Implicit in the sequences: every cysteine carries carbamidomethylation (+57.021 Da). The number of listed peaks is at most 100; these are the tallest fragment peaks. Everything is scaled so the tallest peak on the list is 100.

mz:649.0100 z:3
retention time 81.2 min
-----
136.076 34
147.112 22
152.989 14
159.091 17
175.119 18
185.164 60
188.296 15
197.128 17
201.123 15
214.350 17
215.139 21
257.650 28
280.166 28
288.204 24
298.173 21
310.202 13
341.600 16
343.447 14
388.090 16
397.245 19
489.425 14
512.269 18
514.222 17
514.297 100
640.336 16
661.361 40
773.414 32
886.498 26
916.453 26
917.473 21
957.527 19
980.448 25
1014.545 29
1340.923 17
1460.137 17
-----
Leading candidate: IVPTVVDQLGDM[+15.9949]FPELR
Posterior probability: 0.90
Mods: oxidation on M12
Formula: C87H141N21O27S
Precursor mass error: +2.8 ppm
Bonds covered: 6 of 16
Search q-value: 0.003
From protein: Alanine--tRNA ligase (ALA1, A0A1L9UII1)
Fragment matches: 175.12 y1 +R | 288.20 y2 +L | 514.30 y4 +PE | 257.65 y4^2+ | 661.36 y5 +F | 980.45 y8 +GDM[+15.9949] | 916.45 y16^2+ | 185.16 a2 | 280.17 int VPT-H2O | 298.17 int VPT | 397.25 int VPTV | 512.27 int PTVVD

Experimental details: The sample derives from Aspergillus brasiliensis CBS 101740. Conditions of this sample: strain: CBS 101740; material: conidia; treatment: untreated control; dose: 0 J/cm2. The digesting enzyme was trypsin. Instrument of acquisition: Q Exactive HF.